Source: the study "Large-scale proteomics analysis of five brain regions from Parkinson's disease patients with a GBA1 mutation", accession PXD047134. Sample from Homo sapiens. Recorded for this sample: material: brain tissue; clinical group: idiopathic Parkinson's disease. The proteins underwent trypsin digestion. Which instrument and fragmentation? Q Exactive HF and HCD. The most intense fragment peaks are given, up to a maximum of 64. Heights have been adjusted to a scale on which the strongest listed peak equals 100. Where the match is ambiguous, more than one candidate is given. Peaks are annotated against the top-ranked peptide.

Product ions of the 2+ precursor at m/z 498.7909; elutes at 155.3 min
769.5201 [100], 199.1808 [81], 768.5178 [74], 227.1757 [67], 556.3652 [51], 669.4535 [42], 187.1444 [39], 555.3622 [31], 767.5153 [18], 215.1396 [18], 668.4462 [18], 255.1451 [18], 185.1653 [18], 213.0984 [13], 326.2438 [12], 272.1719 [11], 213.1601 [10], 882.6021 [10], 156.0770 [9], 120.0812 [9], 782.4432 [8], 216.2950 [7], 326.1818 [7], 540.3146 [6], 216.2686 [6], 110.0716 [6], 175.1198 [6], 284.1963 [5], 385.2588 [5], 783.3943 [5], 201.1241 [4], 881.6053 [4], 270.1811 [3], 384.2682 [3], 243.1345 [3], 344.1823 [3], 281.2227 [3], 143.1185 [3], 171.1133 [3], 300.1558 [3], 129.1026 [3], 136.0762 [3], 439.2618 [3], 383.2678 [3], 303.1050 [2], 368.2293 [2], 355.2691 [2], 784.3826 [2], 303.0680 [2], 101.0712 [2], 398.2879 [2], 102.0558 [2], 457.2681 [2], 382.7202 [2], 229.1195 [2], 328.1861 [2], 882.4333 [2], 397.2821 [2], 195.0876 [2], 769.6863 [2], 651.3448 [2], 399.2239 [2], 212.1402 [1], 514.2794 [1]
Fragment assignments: y1 = 156.0770; y2 = 213.0984; y3 = 326.1818; y4 = 439.2618; y5 = 540.3146; y7 = 782.4432; b2 = 215.1396; b4 = 457.2681; y2-H2O = 195.0876; y6-H2O = 651.3448; y7-H2O^2 = 382.7202; a2 = 187.1444; imm E = 102.0558; imm H = 110.0716
Call: TLLETLLGH [0.90]
Modifications: none; Chemical formula: C45H77N11O14; Calculated monoisotopic mass: 995.5651 Da; Mass error: +2.1 ppm; Matched intensity: 15%; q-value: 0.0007; Source protein: Protocadherin-1 (PCDH1, Q08174); Location: 820-828; Organism: Homo sapiens; Peptide ends: one end was not made by the enzyme